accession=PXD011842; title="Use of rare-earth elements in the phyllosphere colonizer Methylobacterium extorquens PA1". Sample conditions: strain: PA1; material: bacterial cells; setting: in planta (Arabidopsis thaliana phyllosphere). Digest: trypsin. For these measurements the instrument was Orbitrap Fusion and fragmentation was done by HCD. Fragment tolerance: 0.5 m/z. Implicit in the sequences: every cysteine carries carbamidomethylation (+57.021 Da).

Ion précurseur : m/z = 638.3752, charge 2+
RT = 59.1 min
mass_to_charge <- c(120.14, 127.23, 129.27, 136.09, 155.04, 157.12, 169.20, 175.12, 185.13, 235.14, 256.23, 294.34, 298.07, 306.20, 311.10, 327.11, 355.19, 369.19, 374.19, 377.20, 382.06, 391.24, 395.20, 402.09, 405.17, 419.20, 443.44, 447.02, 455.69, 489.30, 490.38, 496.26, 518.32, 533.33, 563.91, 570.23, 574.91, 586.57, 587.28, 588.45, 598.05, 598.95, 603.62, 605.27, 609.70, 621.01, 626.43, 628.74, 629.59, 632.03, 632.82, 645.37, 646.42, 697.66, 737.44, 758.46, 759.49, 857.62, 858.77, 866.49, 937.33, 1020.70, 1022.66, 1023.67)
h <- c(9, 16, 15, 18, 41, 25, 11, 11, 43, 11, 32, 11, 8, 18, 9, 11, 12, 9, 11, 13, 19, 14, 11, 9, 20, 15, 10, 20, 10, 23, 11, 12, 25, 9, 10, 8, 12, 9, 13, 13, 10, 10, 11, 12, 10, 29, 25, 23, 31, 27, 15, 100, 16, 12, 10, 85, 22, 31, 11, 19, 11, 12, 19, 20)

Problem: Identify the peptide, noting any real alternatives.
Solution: IAAYVIGVSVQR - very strong

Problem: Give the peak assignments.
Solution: y6 (645.37) | y7 (758.46) | b2 (185.13) | b3 (256.23) | y8 (857.62) | parent-H2O++ (629.59) | a2 or y1-H2O (157.12) | b5 (518.32) | y4 (489.30) | y7 iso1 (759.49) | immonium Y (136.09) | y6 iso1 (646.42) | b4 (419.20) | a4 (391.24) | y5 (588.45) | y9 (1020.70) | y1 (175.12) | y8 iso1 (858.77)

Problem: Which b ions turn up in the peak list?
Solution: b2, b3, b4 and b5.

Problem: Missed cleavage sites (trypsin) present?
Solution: Missed cleavages: none.

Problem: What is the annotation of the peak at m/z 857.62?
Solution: m/z: 857.62 | Ion: y8 | Description: the last 8 residues (VIGVSVQR), charge 1+